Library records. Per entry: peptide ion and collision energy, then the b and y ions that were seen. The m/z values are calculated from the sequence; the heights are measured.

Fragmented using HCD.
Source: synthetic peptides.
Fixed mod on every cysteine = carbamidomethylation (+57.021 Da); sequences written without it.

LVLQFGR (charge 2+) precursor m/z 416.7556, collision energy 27
175.12	3	y1
213.16	31	b2
232.14	2	y2
310.68	9	y5++
379.21	19	y3
507.27	28	y4
620.35	100	y5
719.42	13	y6

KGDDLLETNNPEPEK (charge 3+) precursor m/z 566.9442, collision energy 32
147.11	16	y1
276.16	4	y2
300.16	34	y5++
301.15	6	b3
321.68	2	b6++
357.18	2	y6++
373.21	100	y3
386.20	2	b7++
416.18	15	b4
436.72	1	b8++
493.74	1	b9++
502.25	9	y4
529.26	60	b5
550.76	7	b10++
599.29	93	b11++
599.30	93	y5
642.35	53	b6
713.35	25	y6
771.39	37	b7
827.39	14	y7
872.44	12	b8
928.44	16	y8
986.48	15	b9
1057.48	7	y9
1100.52	7	b10

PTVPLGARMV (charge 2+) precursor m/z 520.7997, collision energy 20
118.09	1	y1
199.11	17	b2
249.13	1	y2
298.18	40	b3
372.22	11	y7++
395.23	1	b4
396.74	1	b8++
405.23	1	y3
421.75	14	y8++
462.26	3	b9++
476.26	1	y4
508.31	2	b5
533.29	6	y5
565.33	1	b6
636.37	1	b7
646.37	2	y6
743.42	100	y7
792.47	1	b8
842.49	10	y8
923.51	1	b9
943.54	3	y9

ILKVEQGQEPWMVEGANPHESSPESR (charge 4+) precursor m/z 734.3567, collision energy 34
175.12	21	y1
227.18	18	b2
262.15	58	y2
355.27	8	b3
391.19	4	y3
396.18	4	y7++
454.34	18	b4
464.71	36	y8++
488.25	37	y4
513.24	71	y9++
570.26	11	y10++
575.28	17	y5
583.38	14	b5
605.78	6	y11++
634.29	58	y12++
637.29	23	y17+++
662.31	64	y6
698.81	63	y13++
711.44	14	b6
748.34	81	y14++
768.46	8	b7
791.35	66	y7
813.86	60	y15++
896.52	18	b8
906.90	21	y16++
928.41	23	y8
955.43	17	y17++
1025.46	100	y9
1139.51	21	y10
1267.57	23	y12
1308.69	6	b11
1396.61	20	y13
1495.68	11	y14

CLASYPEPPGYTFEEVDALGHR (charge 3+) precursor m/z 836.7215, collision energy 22
175.12	2	y1
274.12	8	b2
345.16	12	b3
432.19	3	b4
595.25	7	b5
844.41	46	y15++
957.46	100	y17++
1038.99	16	y18++
1082.50	16	y19++
1118.02	14	y20++